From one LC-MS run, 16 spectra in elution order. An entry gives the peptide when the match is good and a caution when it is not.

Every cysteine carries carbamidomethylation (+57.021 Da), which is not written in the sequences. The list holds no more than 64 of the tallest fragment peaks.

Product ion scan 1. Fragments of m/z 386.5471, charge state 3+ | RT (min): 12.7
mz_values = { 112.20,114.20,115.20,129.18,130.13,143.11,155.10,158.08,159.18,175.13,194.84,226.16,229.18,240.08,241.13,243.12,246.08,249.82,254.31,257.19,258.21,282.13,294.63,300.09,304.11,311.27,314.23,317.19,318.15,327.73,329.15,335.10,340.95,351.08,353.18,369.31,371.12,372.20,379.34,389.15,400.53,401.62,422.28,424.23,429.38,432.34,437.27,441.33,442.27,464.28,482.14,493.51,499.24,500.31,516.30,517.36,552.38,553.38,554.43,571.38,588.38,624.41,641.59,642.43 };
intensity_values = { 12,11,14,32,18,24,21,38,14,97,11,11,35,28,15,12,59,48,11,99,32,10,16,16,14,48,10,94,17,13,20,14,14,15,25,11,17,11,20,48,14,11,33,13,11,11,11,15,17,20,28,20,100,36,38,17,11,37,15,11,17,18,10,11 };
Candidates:
1. EKLEAAQAAAR 99%
Mods: none
Molecular formula: C48H84N16O17
Share of listed intensity explained: 22%
Marked peaks:
175.13 → y1
246.08 → y2
317.19 → y3
516.30 → y5
571.38 → b5
642.43 → b6
353.18 → b3-H2O
517.36 → y5 13C

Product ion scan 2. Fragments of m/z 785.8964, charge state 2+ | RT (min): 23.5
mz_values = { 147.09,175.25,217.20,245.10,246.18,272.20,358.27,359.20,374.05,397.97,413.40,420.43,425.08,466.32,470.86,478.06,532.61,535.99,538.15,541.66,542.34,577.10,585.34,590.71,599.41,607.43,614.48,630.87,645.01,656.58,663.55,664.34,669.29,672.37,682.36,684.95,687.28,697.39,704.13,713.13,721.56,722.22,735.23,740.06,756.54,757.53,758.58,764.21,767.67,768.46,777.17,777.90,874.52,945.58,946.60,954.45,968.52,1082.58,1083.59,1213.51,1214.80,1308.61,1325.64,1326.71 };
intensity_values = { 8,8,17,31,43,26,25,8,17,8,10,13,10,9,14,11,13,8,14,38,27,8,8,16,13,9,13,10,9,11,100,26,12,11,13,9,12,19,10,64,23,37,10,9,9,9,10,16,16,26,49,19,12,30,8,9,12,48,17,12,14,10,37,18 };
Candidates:
1. MLLMHANNREDVK 99%
Mods: none
Molecular formula: C65H111N21O20S2
Share of listed intensity explained: 51%
Marked peaks:
147.09 → y1
246.18 → y2
874.52 → y7
945.58 → y8
1082.58 → y9
1213.51 → y10
607.43 → y10²⁺
1326.71 → y11
245.10 → b2
358.27 → b3
697.39 → b6
1325.64 → b11
663.55 → b11²⁺
713.13 → b12²⁺
1308.61 → b11-NH3
217.20 → a2
541.66 → y9²⁺ or b9²⁺
777.17 → parent-H2O²⁺
359.20 → b3 13C
946.60 → y8 13C
1083.59 → y9 13C

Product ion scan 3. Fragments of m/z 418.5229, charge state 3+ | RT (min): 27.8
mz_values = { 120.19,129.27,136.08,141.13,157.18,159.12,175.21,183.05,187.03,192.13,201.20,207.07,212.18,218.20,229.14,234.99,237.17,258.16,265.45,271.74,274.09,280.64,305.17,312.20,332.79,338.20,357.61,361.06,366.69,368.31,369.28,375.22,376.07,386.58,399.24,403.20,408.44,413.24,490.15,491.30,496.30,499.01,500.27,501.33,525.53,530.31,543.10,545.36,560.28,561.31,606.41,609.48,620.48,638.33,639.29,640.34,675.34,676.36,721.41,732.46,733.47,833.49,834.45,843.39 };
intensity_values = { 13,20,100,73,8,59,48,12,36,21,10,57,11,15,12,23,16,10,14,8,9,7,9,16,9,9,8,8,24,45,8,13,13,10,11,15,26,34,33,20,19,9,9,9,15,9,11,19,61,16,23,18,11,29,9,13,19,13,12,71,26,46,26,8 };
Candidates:
1. ADAYTGDFTHR 99%
Mods: none
Molecular formula: C54H76N16O19
Share of listed intensity explained: 52%
Marked peaks:
175.21 → y1
312.20 → y2
413.24 → y3
207.07 → y3²⁺
560.28 → y4
280.64 → y4²⁺
675.34 → y5
338.20 → y5²⁺
732.46 → y6
366.69 → y6²⁺
833.49 → y7
499.01 → y8²⁺
187.03 → b2
258.16 → b3
157.18 → y1-H2O
271.74 → y4-H2O²⁺
403.20 → b4-H2O
159.12 → a2
120.19 → Imm-F
136.08 → Imm-Y
561.31 → y4 13C
733.47 → y6 13C
834.45 → y7 13C

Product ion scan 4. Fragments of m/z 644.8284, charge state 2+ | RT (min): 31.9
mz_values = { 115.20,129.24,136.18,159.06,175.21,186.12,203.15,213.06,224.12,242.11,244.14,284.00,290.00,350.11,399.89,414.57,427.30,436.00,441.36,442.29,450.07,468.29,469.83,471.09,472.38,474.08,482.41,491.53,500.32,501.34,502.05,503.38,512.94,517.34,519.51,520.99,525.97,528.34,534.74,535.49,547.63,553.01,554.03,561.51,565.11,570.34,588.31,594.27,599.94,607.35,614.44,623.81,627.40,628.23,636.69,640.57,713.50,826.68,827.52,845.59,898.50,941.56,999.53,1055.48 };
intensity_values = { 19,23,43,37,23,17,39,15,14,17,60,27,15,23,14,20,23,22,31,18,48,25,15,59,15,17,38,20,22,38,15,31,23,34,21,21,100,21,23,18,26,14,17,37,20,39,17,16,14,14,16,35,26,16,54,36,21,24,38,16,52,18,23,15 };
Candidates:
1. IGREEGANATSAL 98%
Mods: none
Molecular formula: C52H89N17O21
Share of listed intensity explained: 18%
Marked peaks:
203.15 → y2
290.00 → y3
588.31 → y12²⁺
713.50 → b7
827.52 → b8
898.50 → b9
450.07 → b9²⁺
999.53 → b10
636.69 → parent-NH3²⁺

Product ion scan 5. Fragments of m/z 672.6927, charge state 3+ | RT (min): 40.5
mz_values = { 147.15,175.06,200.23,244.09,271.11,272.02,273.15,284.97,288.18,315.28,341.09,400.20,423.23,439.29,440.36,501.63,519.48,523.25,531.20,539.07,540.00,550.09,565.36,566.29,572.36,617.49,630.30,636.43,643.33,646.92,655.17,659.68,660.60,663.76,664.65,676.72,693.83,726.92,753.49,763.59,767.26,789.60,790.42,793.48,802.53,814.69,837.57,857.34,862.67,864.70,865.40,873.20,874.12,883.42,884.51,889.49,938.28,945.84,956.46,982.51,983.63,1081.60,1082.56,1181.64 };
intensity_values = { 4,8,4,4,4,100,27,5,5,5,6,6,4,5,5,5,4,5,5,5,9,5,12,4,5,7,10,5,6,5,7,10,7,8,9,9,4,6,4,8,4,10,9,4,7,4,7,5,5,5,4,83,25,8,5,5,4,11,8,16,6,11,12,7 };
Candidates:
1. AAGIDHVVVGRPITGADDPR 90%
Mods: none
Molecular formula: C86H142N28O28
Share of listed intensity explained: 39%
Marked peaks:
175.06 → y1
272.02 → y2
630.30 → y6
676.72 → y13²⁺
200.23 → b3
565.36 → b6
763.59 → b8
862.67 → b9
873.20 → b18²⁺
566.29 → b6 13C

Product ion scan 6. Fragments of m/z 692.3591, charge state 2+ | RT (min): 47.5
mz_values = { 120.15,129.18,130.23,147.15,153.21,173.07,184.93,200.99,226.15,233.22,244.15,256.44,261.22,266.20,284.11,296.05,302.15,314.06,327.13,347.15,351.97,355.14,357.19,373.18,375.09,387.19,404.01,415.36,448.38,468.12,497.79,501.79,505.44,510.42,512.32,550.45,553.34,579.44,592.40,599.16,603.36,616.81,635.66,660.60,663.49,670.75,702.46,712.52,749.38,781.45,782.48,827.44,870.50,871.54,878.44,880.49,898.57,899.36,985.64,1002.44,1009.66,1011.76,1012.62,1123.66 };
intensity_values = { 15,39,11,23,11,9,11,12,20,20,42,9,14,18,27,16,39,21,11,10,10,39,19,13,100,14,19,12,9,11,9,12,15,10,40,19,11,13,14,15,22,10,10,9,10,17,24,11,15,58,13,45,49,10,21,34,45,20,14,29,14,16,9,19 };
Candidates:
1. ETAALADSLPGGGPK 95%
Mods: none
Molecular formula: C59H98N16O22
Share of listed intensity explained: 30%
Marked peaks:
147.15 → y1
244.15 → y2
415.36 → y5
512.32 → y6
712.52 → y8
827.44 → y9
898.57 → y10
302.15 → b3
373.18 → b4
129.18 → y1-H2O
226.15 → y2-H2O
284.11 → b3-H2O
355.14 → b4-H2O

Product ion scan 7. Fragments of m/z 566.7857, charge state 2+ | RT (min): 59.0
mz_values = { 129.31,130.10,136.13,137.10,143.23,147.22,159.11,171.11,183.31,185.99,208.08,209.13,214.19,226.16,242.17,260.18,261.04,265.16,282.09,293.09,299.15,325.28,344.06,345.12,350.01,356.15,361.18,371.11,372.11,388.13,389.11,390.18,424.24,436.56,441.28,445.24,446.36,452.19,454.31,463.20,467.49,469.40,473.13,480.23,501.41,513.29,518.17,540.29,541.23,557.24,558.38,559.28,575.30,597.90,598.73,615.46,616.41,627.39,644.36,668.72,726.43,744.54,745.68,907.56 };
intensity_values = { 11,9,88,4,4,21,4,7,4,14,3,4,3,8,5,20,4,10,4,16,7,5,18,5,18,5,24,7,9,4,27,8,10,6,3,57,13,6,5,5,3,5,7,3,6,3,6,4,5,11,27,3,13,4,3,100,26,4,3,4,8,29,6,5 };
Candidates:
1. [-17.0265]-QNYEGLGQIK 99%
Mods: cyclisation to pyroglutamate on the N-terminus
Molecular formula: C50H77N13O17
Share of listed intensity explained: 69%
Marked peaks:
147.22 → y1
260.18 → y2
445.24 → y4
558.38 → y5
615.46 → y6
744.54 → y7
907.56 → y8
454.31 → y8²⁺
226.16 → b2
389.11 → b3
518.17 → b4
575.30 → b5
242.17 → y2-H2O
726.43 → y7-H2O
208.08 → b2-H2O
209.13 → b2-NH3
371.11 → b3-H2O
372.11 → b3-NH3
557.24 → b5-H2O
361.18 → a3
136.13 → Imm-Y
390.18 → b3 13C
446.36 → y4 13C
559.28 → y5 13C
616.41 → y6 13C
745.68 → y7 13C

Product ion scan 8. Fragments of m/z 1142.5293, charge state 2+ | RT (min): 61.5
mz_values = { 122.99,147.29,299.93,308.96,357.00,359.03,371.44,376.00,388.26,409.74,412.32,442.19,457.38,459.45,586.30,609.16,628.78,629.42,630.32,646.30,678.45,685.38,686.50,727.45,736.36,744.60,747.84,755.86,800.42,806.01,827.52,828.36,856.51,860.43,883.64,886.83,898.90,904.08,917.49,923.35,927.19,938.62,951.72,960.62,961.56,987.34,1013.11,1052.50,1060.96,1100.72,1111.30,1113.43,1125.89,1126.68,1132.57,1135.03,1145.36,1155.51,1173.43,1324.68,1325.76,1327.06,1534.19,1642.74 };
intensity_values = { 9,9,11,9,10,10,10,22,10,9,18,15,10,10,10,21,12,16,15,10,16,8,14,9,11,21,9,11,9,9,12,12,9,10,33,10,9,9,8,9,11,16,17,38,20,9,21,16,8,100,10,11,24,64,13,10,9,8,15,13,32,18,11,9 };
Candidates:
1. IREDDASVPEPDGPFAYYSR 90%
Mods: none
Molecular formula: C101H146N26O35
Share of listed intensity explained: 11%
Marked peaks:
960.62 → y8
629.42 → b5
1324.68 → b12
1155.51 → y10-NH3
371.44 → a3
961.56 → y8 13C

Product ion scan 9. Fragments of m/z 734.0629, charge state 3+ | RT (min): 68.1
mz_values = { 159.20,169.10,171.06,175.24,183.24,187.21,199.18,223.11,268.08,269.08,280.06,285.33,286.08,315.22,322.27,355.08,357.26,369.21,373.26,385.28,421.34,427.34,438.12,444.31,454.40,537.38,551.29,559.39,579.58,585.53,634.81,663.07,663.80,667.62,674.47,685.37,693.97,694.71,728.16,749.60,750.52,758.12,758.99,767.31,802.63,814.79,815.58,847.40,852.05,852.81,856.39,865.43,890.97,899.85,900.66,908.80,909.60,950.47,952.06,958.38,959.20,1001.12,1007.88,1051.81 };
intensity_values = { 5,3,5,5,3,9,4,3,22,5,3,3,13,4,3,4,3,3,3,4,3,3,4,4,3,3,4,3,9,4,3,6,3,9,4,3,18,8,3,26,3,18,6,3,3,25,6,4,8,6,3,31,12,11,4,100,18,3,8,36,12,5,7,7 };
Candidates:
1. VSVVSTIQTQPAMIADDLRR 99%
Mods: none
Molecular formula: C93H162N28O31S
Share of listed intensity explained: 56%
Marked peaks:
175.24 → y1
559.39 → y4
674.47 → y5
579.58 → y10²⁺
693.97 → y12²⁺
758.12 → y13²⁺
814.79 → y14²⁺
865.43 → y15²⁺
908.80 → y16²⁺
958.38 → y17²⁺
187.21 → b2
286.08 → b3
385.28 → b4
427.34 → y3-NH3
268.08 → b3-H2O
454.40 → b5-H2O
159.20 → a2
899.85 → y16-H2O²⁺ or y16-NH3²⁺

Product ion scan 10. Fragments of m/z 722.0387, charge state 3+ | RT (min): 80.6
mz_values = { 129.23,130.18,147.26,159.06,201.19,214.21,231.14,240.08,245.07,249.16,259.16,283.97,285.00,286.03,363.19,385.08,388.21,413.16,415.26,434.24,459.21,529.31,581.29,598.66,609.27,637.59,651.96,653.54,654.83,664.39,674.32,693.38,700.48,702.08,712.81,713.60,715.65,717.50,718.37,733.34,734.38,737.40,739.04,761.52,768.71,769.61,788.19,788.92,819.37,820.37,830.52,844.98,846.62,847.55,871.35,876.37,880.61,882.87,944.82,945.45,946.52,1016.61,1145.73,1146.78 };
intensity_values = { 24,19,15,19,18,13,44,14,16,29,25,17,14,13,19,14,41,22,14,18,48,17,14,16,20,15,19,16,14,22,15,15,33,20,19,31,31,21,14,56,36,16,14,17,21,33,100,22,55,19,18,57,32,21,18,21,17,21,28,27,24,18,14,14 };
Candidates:
1. EFEALTAEKEGIEGLLASEK 99%
Mods: none
Molecular formula: C95H154N22O35
Share of listed intensity explained: 33%
Marked peaks:
147.26 → y1
363.19 → y3
434.24 → y4
717.50 → y7
846.62 → y8
1016.61 → y10
1145.73 → y11
637.59 → y12²⁺
702.08 → y13²⁺
737.40 → y14²⁺
788.19 → y15²⁺
945.45 → b18²⁺
529.31 → y5-H2O
388.21 → b3-H2O
459.21 → b4-H2O
249.16 → a2
259.16 → b2-H2O or y2-NH3
847.55 → y8 13C

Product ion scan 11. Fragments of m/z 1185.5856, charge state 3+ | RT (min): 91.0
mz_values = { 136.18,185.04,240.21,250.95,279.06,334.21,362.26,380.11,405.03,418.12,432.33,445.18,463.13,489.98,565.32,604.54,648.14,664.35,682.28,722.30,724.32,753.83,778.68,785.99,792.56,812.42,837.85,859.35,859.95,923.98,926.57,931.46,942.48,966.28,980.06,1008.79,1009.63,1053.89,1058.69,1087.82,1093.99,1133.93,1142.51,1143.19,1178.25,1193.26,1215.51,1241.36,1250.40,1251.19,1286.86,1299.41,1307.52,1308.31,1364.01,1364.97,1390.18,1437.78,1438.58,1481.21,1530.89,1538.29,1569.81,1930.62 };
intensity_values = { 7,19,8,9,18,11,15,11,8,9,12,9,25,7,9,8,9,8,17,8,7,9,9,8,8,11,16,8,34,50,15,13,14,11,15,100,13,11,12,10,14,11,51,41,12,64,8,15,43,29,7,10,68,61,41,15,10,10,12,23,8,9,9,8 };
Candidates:
1. DYTTNSFLNDTPAVGIGAFQRPGTNALEAAESVK 90%
Mods: none
Molecular formula: C155H240N42O54
Share of listed intensity explained: 45%
Marked peaks:
604.54 → y6
1286.86 → y13
785.99 → y15²⁺
980.06 → y19²⁺
1008.79 → y20²⁺
1093.99 → y22²⁺
1142.51 → y23²⁺
1250.40 → y25²⁺
1307.52 → y26²⁺
1364.01 → y27²⁺
1481.21 → y29²⁺
279.06 → b2
380.11 → b3
682.28 → b6
942.48 → b8
445.18 → y4-NH3
1241.36 → y25-H2O²⁺
362.26 → b3-H2O
463.13 → b4-H2O
664.35 → b6-H2O
812.42 → b7-NH3
136.18 → Imm-Y

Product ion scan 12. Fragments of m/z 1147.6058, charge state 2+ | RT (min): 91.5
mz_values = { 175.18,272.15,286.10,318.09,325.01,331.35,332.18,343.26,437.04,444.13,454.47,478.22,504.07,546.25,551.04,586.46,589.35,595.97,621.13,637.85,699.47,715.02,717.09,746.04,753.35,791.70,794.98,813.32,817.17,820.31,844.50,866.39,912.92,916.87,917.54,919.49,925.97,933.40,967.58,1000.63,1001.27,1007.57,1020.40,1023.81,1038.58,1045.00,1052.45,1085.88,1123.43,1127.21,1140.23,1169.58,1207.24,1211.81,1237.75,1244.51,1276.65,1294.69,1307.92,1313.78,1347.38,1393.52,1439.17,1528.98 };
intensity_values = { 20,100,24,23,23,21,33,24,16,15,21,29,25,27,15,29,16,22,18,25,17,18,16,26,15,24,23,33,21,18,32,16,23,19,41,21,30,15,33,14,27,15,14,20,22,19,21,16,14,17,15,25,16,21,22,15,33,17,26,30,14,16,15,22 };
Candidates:
1. SVVFAGTFTAGGLEIAVQDGQVK 65%
Marked peaks:
546.25 → y5
844.50 → y8
1313.78 → y13
817.17 → y16²⁺
286.10 → b3
504.07 → b5
1038.58 → b11
1020.40 → b11-H2O

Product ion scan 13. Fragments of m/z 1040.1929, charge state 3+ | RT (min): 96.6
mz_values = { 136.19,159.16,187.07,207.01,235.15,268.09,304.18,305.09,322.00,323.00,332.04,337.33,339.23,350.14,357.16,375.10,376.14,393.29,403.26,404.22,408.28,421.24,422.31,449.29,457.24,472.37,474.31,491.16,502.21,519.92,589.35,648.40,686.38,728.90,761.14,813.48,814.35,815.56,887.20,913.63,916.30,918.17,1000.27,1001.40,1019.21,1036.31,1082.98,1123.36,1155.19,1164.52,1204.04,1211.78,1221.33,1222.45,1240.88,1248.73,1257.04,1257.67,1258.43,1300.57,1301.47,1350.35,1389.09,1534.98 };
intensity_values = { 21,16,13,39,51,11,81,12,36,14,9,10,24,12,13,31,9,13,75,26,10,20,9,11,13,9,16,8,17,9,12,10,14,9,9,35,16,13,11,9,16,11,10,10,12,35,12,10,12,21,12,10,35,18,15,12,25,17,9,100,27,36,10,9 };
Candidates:
1. AYSVVSANYEEELEFFSIKVPNGPLTSK 90%
Mods: none
Molecular formula: C143H216N32O46
Share of listed intensity explained: 53%
Marked peaks:
813.48 → y8
1240.88 → y12
1534.98 → y14
1082.98 → y19²⁺
1164.52 → y20²⁺
1221.33 → y21²⁺
1257.04 → y22²⁺
1300.57 → y23²⁺
235.15 → b2
322.00 → b3
421.24 → b4
1155.19 → y20-H2O²⁺
403.26 → b4-H2O
502.21 → b5-H2O
589.35 → b6-H2O
207.01 → a2
393.29 → a4
304.18 → b3-H2O or b6²⁺
136.19 → Imm-Y
404.22 → b4-H2O 13C
814.35 → y8 13C

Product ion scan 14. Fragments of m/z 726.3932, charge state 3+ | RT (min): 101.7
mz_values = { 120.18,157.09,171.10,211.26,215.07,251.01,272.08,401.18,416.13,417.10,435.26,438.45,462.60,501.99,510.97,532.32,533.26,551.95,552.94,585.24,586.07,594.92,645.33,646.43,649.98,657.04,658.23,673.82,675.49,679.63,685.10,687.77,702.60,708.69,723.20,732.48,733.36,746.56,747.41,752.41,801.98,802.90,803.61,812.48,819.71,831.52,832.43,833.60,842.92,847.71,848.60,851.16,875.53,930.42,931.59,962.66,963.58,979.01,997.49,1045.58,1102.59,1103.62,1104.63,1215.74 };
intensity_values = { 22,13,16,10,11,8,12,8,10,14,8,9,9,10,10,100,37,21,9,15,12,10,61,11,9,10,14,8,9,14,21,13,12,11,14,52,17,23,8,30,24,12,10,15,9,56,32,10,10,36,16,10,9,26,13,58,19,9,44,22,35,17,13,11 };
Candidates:
1. RALDEFVVDGIDTTLPLFR 99%
Mods: none
Molecular formula: C99H157N25O30
Share of listed intensity explained: 63%
Marked peaks:
435.26 → y3
532.32 → y4
645.33 → y5
746.56 → y6
847.71 → y7
962.66 → y8
673.82 → y12²⁺
171.10 → b3²⁺
585.24 → b5
732.48 → b6
831.52 → b7
930.42 → b8
1045.58 → b9
1102.59 → b10
551.95 → b10²⁺
1215.74 → b11
157.09 → y1-H2O
211.26 → b2-NH3
657.04 → b12-H2O²⁺
120.18 → Imm-F
533.26 → y4 13C
646.43 → y5 13C
733.36 → b6 13C
747.41 → y6 13C
832.43 → b7 13C
848.60 → y7 13C
931.59 → b8 13C
963.58 → y8 13C
1103.62 → b10 13C

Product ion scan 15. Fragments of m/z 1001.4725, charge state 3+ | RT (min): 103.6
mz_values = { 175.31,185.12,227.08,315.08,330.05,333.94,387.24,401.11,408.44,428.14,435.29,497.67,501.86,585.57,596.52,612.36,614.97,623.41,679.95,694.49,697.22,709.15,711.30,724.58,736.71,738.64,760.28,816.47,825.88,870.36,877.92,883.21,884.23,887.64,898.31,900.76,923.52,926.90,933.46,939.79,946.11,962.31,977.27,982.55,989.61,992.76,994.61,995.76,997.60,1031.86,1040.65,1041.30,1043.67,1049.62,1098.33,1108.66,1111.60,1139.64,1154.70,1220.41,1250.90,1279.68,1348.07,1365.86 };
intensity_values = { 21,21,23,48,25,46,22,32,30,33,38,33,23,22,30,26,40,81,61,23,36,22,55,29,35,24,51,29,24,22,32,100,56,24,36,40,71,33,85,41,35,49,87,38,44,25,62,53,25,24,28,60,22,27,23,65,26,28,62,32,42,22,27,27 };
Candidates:
1. RELFFMGINHICMDWEPFMLPYR 90%
Mods: only the fixed ones
Molecular formula: C139H200N34O33S4
Share of listed intensity explained: 27%
Marked peaks:
175.31 → y1
435.29 → y3
923.52 → y7
994.61 → b8
1108.66 → b9
623.41 → b10²⁺
679.95 → b11²⁺
760.28 → b12²⁺
825.88 → b13²⁺
883.21 → b14²⁺
1040.65 → b16²⁺
816.47 → b13-H2O²⁺
1031.86 → b16-H2O²⁺ or b16-NH3²⁺

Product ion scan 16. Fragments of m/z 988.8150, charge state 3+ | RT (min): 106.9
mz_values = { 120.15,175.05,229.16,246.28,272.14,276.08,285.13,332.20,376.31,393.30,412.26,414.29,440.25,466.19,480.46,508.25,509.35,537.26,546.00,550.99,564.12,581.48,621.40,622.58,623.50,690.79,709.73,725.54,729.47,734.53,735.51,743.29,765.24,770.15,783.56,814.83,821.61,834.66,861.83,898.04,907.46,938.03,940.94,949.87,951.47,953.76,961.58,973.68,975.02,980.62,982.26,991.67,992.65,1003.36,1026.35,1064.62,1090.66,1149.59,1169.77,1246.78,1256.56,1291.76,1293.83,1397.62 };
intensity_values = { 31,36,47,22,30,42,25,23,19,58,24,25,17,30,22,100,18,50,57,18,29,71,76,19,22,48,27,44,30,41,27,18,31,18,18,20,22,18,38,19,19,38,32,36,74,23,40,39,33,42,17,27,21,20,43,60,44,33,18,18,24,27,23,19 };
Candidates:
1. EVFKFPDAGVAMSMYNLDQSIIDFAR 99%
Mods: none
Molecular formula: C134H202N32O40S2
Share of listed intensity explained: 42%
Marked peaks:
175.05 → y1
246.28 → y2
393.30 → y3
508.25 → y4
621.40 → y5
734.53 → y6
821.61 → y7
1064.62 → y9
1291.76 → y11
938.03 → y16²⁺
229.16 → b2
991.67 → b9
1090.66 → b10
546.00 → b10²⁺
581.48 → b11²⁺
690.79 → b13²⁺
376.31 → b3 or y3-NH3
120.15 → Imm-F
509.35 → y4 13C
622.58 → y5 13C
992.65 → b9 13C

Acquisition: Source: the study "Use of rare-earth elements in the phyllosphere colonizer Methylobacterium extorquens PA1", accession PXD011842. The sample was sourced from Methylorubrum extorquens PA1. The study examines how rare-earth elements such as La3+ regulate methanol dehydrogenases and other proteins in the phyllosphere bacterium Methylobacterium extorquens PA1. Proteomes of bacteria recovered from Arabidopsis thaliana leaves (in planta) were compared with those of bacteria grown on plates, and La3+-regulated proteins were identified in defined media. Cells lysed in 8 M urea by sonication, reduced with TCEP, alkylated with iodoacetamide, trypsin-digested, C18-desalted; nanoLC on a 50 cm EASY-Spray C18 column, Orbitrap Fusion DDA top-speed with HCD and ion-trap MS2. Recorded for this sample: strain: PA1; material: bacterial cells. Proteolysis was carried out with trypsin. Setup: Orbitrap Fusion, HCD. Fragment m/z values are accurate only to about 0.5.